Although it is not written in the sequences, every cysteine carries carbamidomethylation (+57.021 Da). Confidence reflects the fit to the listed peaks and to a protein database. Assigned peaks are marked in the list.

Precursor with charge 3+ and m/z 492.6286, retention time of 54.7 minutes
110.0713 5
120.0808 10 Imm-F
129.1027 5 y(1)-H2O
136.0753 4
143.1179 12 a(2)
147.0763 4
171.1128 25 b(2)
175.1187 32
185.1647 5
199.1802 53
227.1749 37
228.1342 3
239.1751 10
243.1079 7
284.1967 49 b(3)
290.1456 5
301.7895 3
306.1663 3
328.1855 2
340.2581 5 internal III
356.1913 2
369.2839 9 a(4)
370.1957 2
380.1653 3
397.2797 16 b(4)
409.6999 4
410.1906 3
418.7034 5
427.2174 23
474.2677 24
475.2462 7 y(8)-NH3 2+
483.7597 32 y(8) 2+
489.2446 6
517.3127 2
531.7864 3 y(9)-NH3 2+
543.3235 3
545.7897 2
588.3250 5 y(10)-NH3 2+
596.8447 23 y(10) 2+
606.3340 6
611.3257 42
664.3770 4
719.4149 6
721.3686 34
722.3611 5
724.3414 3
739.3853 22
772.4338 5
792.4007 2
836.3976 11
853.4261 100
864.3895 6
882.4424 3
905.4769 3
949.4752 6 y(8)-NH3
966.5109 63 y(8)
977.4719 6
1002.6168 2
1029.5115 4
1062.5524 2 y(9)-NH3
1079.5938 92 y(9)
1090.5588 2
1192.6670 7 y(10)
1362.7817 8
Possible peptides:
1) AVIIIEAIKAFCK (probable, 90%)
Intensity explained: 41%
Source protein: Peroxisomal membrane protein PEX16 (SMACR_06861, A0A8S8ZFG5)
Protein positions: 164-176
Precursor neutral mass: 1474.864 Da

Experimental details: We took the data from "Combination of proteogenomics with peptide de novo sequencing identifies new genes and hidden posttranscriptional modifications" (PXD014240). The biological material was derived from Sordaria macrospora. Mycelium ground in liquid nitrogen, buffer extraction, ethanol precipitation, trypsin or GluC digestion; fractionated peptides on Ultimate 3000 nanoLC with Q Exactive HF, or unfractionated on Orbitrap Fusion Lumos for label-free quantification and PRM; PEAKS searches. The protease used was trypsin.